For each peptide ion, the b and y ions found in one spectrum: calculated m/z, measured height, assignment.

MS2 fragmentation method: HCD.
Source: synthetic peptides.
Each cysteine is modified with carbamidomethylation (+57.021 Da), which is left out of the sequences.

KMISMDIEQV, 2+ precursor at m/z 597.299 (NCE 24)
118.0863;0.31 (y1)
246.1448;0.35 (y2)
373.2268;0.29 (b3)
460.2588;0.12 (b4)
474.7301;0.24 (b8++)
538.7594;0.19 (b9++)
591.2993;0.21 (b5)
706.3262;0.28 (b6)
819.4103;0.74 (b7)
948.4529;1.00 (b8)
1076.5115;0.47 (b9)

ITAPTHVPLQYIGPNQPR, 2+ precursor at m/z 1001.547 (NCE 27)
272.1717;0.01 (y2)
611.3260;0.03 (y5)
611.3350;0.03 (b11++)
621.3355;0.15 (b6)
668.3475;0.10 (y6)
720.4039;0.46 (b7)
759.9124;0.04 (y13++)
781.4315;0.03 (y7)
858.9626;0.17 (y15++)
894.4812;0.11 (y16++)
944.4948;0.04 (y8)
945.0051;0.01 (y17++)
1058.5994;0.01 (b10)
1072.5535;0.03 (y9)
1282.6902;1.00 (y11)
1334.7467;0.02 (b12)
1381.7587;0.10 (y12)
1716.9180;0.01 (y15)

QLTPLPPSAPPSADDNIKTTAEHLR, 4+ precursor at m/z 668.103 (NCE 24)
175.1190;0.02 (y1)
242.1499;0.05 (b2)
343.1976;0.03 (b3)
414.2221;0.01 (y7++)
425.2619;0.01 (y3)
524.2655;0.01 (y14+++)
553.3344;0.18 (b5)
588.9673;1.00 (y16+++)
612.6464;0.03 (y17+++)
625.3416;0.02 (y5)
674.0080;0.03 (y19+++)
706.3589;0.36 (y20+++)
726.3893;0.01 (y6)
742.3786;0.01 (y13++)
776.4045;0.04 (y22+++)
785.8947;0.02 (y14++)
810.0871;0.02 (y23+++)
827.4370;0.02 (y7)
834.4210;0.33 (y15++)
882.9474;0.48 (y16++)
905.5091;0.17 (b9)
918.4659;0.03 (y17++)
961.9819;0.06 (y18++)
1010.5084;0.10 (y19++)

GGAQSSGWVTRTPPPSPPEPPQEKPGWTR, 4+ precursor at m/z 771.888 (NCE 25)
115.0502;0.01 (b2)
175.1190;0.02 (y1)
186.0873;0.14 (b3)
308.6637;0.01 (y5++)
314.1459;0.10 (b4)
372.7112;0.02 (y6++)
401.1779;0.06 (b5)
488.2100;0.03 (b6)
506.9282;0.14 (y13+++)
544.2676;0.02 (b11++)
549.7881;0.06 (y9++)
568.2898;0.03 (y15+++)
594.7914;0.07 (b12++)
598.3146;1.00 (y10++)
600.6407;0.18 (y16+++)
616.3202;0.16 (y5)
632.9916;0.37 (y17+++)
643.3178;0.12 (b13++)
691.8442;0.10 (b14++)
711.3622;0.07 (y12++)
718.7079;0.02 (y19+++)
731.3107;0.03 (b8)
740.3706;0.02 (b15++)
744.4152;0.04 (y6)
752.3904;0.09 (y20+++)
759.8886;0.89 (y13++)
783.8866;0.03 (b16++)
785.4132;0.09 (y21+++)
803.4046;0.07 (y14++)
830.3792;0.02 (b9)
847.4397;0.05 (y22+++)
851.9310;0.26 (y15++)
866.4468;0.14 (y23+++)
873.4577;0.02 (y7)
895.4575;0.16 (y24+++)
900.4574;0.61 (y16++)
924.4682;0.31 (y25+++)
945.4607;0.02 (b19++)
948.9838;0.30 (y17++)
967.1544;0.04 (y26+++)
999.5076;0.03 (y18++)
1001.5163;0.01 (y8)
1087.5280;0.02 (b11)
1098.5691;0.07 (y9)
1188.5756;0.21 (b12)
1195.6218;0.17 (y10)
1324.6644;0.01 (y11)
1421.7172;0.07 (y12)
1518.7699;0.03 (y13)
1566.7660;0.03 (b16)